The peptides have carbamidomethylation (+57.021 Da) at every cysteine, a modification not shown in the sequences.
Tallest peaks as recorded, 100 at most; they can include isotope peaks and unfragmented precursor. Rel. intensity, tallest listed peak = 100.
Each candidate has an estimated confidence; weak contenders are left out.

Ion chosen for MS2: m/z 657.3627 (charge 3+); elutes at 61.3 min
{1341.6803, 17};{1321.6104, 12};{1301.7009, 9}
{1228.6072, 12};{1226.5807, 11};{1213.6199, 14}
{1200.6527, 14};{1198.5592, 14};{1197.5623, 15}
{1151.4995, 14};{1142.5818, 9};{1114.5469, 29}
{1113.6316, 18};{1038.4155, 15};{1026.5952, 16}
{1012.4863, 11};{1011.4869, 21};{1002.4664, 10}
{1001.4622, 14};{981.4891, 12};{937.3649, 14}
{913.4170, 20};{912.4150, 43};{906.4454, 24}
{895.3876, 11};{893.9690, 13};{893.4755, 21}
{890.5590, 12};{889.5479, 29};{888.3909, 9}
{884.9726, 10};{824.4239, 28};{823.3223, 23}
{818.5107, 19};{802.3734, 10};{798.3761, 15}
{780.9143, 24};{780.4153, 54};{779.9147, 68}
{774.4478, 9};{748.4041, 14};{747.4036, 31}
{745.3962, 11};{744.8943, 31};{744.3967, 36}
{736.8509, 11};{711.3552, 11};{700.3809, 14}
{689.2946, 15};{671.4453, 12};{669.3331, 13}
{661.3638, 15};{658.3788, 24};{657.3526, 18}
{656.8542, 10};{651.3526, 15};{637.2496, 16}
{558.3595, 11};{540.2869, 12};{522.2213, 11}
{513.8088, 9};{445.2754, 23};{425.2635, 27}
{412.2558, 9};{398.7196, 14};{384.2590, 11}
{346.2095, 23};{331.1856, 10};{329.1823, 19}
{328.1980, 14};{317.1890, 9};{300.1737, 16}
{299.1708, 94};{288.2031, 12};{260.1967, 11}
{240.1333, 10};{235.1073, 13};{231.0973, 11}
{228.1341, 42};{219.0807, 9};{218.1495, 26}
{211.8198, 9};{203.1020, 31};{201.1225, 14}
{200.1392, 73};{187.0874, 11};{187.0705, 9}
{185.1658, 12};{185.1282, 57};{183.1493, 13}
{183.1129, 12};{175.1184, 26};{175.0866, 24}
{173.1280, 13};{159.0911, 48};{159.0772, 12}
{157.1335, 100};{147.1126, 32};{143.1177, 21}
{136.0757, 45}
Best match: AINIAGETSSHAFLLVQAK, probability 0.99
Modifications: none | Error: +1.5 ppm | Intensity explained: 46% | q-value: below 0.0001 | Source protein: Titin (Ttn, A2ASS6) | Protein's organism: Mus musculus | Stretches of unproven order: A1-I2, G6-E7
Interpreted peaks: 147.1126 -> y_1 | 157.1335 -> a_2 | 185.1282 -> b_2 | 200.1392 -> y_2-H2O | 201.1225 -> y_2-NH3 | 218.1495 -> y_2 | 299.1708 -> b_3 | 300.1737 -> b_3 M+1 | 328.1980 -> y_3-H2O | 329.1823 -> y_3-NH3 | 346.2095 -> y_3 | 384.2590 -> a_4 | 412.2558 -> b_4 | 445.2754 -> y_4 | 513.8088 -> y_9^2+ | 558.3595 -> y_5 | 651.3526 -> y_12^2+ | 671.4453 -> y_6 | 744.3967 -> y_14^2+ | 744.8943 -> y_14^2+ M+1 | 745.3962 -> y_14^2+ M+2 | 779.9147 -> y_15^2+ | 780.4153 -> y_15^2+ M+1 | 780.9143 -> y_15^2+ M+2 | 818.5107 -> y_7 | 884.9726 -> y_17-NH3^2+ | 889.5479 -> y_8 | 890.5590 -> y_8 M+1 | 893.4755 -> y_17^2+ | 893.9690 -> y_17^2+ M+1 | 1026.5952 -> y_9 | 1113.6316 -> y_10 | 1200.6527 -> y_11 | 1301.7009 -> y_12

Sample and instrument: Sample: Mus musculus. The digesting enzyme was trypsin. Fragmentation by HCD; spectra measured on Q Exactive HF.